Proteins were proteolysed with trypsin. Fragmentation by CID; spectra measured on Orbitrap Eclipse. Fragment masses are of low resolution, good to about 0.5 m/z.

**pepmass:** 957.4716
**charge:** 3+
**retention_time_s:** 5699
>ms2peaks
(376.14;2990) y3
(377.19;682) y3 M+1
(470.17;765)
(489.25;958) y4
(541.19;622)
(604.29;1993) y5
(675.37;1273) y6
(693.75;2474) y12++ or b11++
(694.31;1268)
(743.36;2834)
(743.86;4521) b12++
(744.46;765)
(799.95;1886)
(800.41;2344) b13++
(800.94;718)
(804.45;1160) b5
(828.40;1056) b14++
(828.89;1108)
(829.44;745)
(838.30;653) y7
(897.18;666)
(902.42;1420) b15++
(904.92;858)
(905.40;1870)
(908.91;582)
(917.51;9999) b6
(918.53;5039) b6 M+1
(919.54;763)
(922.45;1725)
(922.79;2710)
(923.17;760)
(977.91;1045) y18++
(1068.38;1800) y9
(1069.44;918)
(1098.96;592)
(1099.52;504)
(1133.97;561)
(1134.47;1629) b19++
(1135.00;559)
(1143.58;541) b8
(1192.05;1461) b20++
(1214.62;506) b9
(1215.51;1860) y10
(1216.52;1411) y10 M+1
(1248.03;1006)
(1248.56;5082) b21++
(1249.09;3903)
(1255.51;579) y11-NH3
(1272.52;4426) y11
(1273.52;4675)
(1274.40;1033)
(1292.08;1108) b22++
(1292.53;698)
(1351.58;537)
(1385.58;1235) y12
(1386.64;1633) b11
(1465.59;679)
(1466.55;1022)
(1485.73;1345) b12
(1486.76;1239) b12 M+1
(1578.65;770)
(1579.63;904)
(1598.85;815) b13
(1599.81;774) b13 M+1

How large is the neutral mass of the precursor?
2869.393 Da, from (m/z − 1.00728) × 3.

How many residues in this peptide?
Residues: 24.

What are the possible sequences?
{"(tmtpro)-ELADALPEADGVLGFDDYADISNR": "secure, 99%"}

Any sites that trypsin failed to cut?
Count: 0.

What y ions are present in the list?
y3, y4, y5, y6, y7, y9, y10, y11, y12 and y18.